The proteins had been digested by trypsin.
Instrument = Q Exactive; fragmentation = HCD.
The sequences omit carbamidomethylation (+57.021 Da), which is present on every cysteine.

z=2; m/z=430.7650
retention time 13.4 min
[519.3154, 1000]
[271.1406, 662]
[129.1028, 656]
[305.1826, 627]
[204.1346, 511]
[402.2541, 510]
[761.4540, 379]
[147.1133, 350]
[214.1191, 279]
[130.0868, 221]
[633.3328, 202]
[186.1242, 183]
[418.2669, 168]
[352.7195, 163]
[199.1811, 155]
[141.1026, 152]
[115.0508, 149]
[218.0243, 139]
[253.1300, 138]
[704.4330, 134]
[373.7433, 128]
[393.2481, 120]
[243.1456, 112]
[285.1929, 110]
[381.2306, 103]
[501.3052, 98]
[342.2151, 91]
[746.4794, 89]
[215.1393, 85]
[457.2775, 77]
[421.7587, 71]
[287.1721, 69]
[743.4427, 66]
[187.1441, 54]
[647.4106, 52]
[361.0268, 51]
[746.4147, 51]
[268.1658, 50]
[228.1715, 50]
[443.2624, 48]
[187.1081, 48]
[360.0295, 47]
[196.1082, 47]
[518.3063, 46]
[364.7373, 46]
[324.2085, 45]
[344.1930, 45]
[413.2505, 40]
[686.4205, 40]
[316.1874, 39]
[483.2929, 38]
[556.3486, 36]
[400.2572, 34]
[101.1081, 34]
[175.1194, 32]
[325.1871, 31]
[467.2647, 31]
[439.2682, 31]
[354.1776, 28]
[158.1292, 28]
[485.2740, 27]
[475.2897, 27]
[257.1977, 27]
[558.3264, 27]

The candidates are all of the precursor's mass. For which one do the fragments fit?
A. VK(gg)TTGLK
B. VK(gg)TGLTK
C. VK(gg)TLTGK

Choice C (VK(gg)TLTGK). b and y ions that find a matching peak: 7 for A, 7 for B and 10 for C.

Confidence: 0.99
Ion assignments: 101.1081 -> Imm-K; 129.1028 -> y1-H2O; 130.0868 -> y1-NH3; 147.1133 -> y1; 186.1242 -> y2-H2O; 187.1081 -> y2-NH3; 187.1441 -> internal TL-CO; 204.1346 -> y2; 215.1393 -> internal TL; 287.1721 -> y3-H2O; 305.1826 -> y3; 316.1874 -> internal TLT; 325.1871 -> b2-NH3; 342.2151 -> b2; 344.1930 -> internal K(gg)T; 381.2306 -> y6²⁺; 400.2572 -> y4-H2O; 418.2669 -> y4; 421.7587 -> parent-H2O²⁺; 439.2682 -> internal K(gg)TL-H2O; 443.2624 -> b3; 457.2775 -> internal K(gg)TL; 501.3052 -> y5-H2O; 519.3154 -> y5; 556.3486 -> b4; 558.3264 -> internal K(gg)TLT; 743.4427 -> y6-H2O; 761.4540 -> y6